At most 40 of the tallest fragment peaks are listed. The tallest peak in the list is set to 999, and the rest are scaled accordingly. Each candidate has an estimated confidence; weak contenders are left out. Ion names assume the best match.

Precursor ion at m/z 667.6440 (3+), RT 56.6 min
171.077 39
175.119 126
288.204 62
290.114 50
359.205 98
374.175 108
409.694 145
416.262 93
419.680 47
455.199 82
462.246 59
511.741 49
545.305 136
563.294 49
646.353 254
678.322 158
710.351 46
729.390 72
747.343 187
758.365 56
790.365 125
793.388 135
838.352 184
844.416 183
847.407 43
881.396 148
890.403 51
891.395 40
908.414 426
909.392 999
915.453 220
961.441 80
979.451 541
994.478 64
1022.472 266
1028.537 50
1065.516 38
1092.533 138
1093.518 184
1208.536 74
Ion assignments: 175.119 (y1+ +R); 288.204 (y2+ +I); 416.262 (y3+ +Q); 545.305 (y4+ +E); 646.353 (y5+ +T); 793.388 (y6+ +M[Oxidation]); 908.414 (y7+ +N[Deamidated]); 979.451 (y8+ +A); 1092.533 (y9+ +L); 462.246 (b4+); 563.294 (b5+ +T); 678.322 (b6+ +D); 838.352 (b7+ +C[Carbamidomethyl]); 419.680 (b7++); 909.392 (b8+ +A); 455.199 (b8++); 1022.472 (b9+ +L); 511.741 (b9++); 1093.518 (b10+ +A); 1208.536 (b11+ +N[Deamidated]); 729.390 (y6-CH4SO+); 844.416 (y7-CH4SO+); 890.403 (y7-H2O+); 915.453 (y8-CH4SO+); 961.441 (y8-H2O+); 1028.537 (y9-CH4SO+); 881.396 (a8+); 994.478 (a9+); 1065.516 (a10+)
Leading candidate: RGTFTDC[Carbamidomethyl]ALAN[Deamidated]M[Oxidation]TEQIR - 99%
Modified residues: carbamidomethylation on C7, deamidation on N11 and oxidation on M12
Molecular formula: C81H133N25O30S2
Mass error: +0.5 ppm
Matched intensity: 84%
Bond coverage: 13 of 16
Protein's organism: Homo sapiens
Neutral mass: 1999.910 Da
Order taken from the database: R1-F4

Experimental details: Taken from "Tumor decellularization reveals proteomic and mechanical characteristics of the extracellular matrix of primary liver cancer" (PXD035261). Source organism: Homo sapiens. The sample was digested using trypsin. MS instrument: Orbitrap Fusion Lumos | fragmentation: HCD.